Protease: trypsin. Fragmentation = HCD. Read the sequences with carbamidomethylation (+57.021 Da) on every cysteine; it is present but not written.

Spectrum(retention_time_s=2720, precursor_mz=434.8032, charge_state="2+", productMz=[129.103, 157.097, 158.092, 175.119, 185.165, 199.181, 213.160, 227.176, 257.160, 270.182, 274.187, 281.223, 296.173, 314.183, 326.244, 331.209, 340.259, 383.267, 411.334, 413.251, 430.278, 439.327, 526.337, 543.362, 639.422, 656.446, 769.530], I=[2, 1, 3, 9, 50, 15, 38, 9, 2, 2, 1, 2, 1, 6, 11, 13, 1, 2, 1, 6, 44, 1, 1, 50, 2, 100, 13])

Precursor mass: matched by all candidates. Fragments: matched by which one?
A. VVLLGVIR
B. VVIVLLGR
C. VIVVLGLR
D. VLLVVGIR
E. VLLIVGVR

E - VLLIVGVR.

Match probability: 99%
Fragment annotation: 129.103 = int VG-CO, 157.097 = int VG, 158.092 = y1-NH3, 175.119 = y1, 185.165 = a2, 199.181 = int LL-CO, 213.160 = b2, 227.176 = int LL, 257.160 = y2-NH3, 270.182 = int IVG, 274.187 = y2, 314.183 = y3-NH3, 326.244 = b3, 331.209 = y3, 340.259 = int LLI, 383.267 = int LIVG, 411.334 = a4, 413.251 = y4-NH3, 430.278 = y4, 439.327 = b4, 526.337 = y5-NH3, 543.362 = y5, 639.422 = y6-NH3, 656.446 = y6, 769.530 = y7